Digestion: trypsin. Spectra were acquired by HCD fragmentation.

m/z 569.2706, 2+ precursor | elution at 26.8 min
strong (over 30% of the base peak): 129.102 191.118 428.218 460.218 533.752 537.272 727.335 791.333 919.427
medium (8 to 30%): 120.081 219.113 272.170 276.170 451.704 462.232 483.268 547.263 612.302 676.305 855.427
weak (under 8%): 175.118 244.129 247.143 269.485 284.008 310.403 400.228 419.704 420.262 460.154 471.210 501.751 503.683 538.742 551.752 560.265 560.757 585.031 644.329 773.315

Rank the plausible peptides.
AFKDEM[Oxidation]QPR
Probability: 0.99

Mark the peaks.
imm. F 120.081
y1 175.118
a2 191.118
b2 219.113
internal-KD 244.129
y2 272.170
internal-FK 276.170
y3 400.228
y7-CH4SO²⁺ 428.218
y7-NH3²⁺ 451.704
y7²⁺ 460.218
b4 462.232
y4-CH4SO 483.268
y8-CH4SO²⁺ 501.751
y8²⁺ 533.752
p-CH4SO²⁺ 537.272
y4 547.263
p-H2O²⁺ 560.265
p-NH3²⁺ 560.757
y5 676.305
y6-CH4SO 727.335
y6-H2O 773.315
y6 791.333
y7-CH4SO 855.427
y7 919.427